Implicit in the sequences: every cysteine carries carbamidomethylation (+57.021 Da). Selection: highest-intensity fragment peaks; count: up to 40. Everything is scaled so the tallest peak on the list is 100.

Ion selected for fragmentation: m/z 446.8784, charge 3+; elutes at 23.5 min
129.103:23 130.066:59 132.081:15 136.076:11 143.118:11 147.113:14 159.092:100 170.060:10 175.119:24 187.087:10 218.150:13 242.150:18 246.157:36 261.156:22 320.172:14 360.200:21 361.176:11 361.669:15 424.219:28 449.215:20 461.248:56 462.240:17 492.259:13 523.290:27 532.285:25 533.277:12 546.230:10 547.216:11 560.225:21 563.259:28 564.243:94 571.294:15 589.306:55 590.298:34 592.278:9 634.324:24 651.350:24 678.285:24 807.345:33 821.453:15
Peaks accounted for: 136.076 = imm. Y, 159.092 = imm. W, 175.119 = y1, 246.157 = y2, 320.172 = b2, 360.200 = y3, 449.215 = b3, 461.248 = y4, 532.285 = y5, 546.230 = b4-H2O, 547.216 = b4-NH3, 564.243 = b4, 571.294 = y6-H2O, 589.306 = y6, 807.345 = b6
Potential peptides:
- RYQ(deam)DWGATNAR (0.99)
Modified residues: deamidation on Q3; Chemical formula: C57H83N19O19; Calculated mass: 1337.6113 Da; Mass error: +1.6 ppm; Cleavages seen: 9 of 10; From protein: Gamma-crystallin D (CRYGD, P07320); Location: 153-163; Taxon: Homo sapiens

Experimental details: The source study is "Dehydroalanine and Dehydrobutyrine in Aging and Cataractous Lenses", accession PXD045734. Sample organism: Homo sapiens. Protein cleavage by trypsin. Mass spectrometer: Q Exactive. Fragmentation method: HCD.